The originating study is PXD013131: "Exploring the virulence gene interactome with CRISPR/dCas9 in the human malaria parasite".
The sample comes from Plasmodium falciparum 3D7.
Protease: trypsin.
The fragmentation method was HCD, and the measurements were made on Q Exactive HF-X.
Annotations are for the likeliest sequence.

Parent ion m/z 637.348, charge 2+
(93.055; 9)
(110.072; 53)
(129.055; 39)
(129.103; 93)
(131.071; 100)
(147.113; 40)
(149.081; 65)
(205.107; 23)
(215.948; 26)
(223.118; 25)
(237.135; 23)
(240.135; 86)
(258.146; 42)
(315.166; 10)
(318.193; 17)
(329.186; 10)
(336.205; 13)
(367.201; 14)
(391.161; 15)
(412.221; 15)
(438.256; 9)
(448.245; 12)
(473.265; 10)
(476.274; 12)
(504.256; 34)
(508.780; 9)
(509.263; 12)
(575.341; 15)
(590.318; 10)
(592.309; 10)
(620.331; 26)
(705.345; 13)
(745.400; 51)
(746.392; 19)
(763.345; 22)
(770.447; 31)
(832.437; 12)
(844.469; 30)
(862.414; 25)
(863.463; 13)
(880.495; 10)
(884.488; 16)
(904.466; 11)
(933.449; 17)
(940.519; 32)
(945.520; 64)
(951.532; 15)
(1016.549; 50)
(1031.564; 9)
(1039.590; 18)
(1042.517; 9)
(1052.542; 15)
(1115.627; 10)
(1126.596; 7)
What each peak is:
110.072: immonium H
129.103: y1-H2O
147.113: y1
240.135: b3-H2O
258.146: b3
329.186: b4
367.201: y3
412.221: b5-H2O
473.265: y8++
504.256: y4
508.780: y9++
745.400: y6
770.447: b8
844.469: y7
945.520: y8
1016.549: y9
1115.627: y10
Likeliest peptide: GTVATVIQHGYK 0.99
Modifications: none
Formula: C57H92N16O17
Bond coverage: 8 of 11
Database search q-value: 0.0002
Protein: GrpE protein homolog (PF3D7_1124700, Q8IIB6)
Location: 274-285
Taxon: Plasmodium falciparum
Order taken from the database: G1-T2, I7-Q8, G10-Y11